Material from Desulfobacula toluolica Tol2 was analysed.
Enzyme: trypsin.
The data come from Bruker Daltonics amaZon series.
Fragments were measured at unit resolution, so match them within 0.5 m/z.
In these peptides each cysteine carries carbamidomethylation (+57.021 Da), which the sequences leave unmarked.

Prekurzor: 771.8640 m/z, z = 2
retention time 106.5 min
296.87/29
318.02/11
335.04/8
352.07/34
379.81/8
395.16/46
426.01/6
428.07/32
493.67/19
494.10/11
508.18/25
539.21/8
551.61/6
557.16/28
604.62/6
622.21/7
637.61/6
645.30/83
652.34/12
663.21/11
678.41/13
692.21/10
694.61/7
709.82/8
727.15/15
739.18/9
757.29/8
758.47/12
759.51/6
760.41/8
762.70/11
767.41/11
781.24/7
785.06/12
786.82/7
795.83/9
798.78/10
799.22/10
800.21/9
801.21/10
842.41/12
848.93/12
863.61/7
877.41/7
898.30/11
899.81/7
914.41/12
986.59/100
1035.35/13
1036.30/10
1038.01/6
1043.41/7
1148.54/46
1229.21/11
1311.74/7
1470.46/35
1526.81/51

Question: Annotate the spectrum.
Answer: 986.59 = y8; 645.30 = y5; 395.16 = y3; 1148.54 = b10; 428.07 = b4; 557.16 = b5; 508.18 = y4; 493.67 = y8^2+; 1035.35 = b9; 652.34 = y11^2+; 758.47 = y6; 898.30 = b8; 762.70 = precursor-H2O^2+; 1036.30 = b9 iso1; 379.81 = y6^2+; 757.29 = a7; 539.21 = b5-H2O; 759.51 = y6 iso1

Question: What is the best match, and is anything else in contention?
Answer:
1. (-17.03)-QQGMEPMIHIYGR, almost certain

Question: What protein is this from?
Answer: Methylenetetrahydrofolate reductase (metF5, K0NL76), residues 66 to 78.

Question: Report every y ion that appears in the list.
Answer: y3, y4, y5, y6, y8 and y11.

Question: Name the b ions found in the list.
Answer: b4, b5, b8, b9 and b10.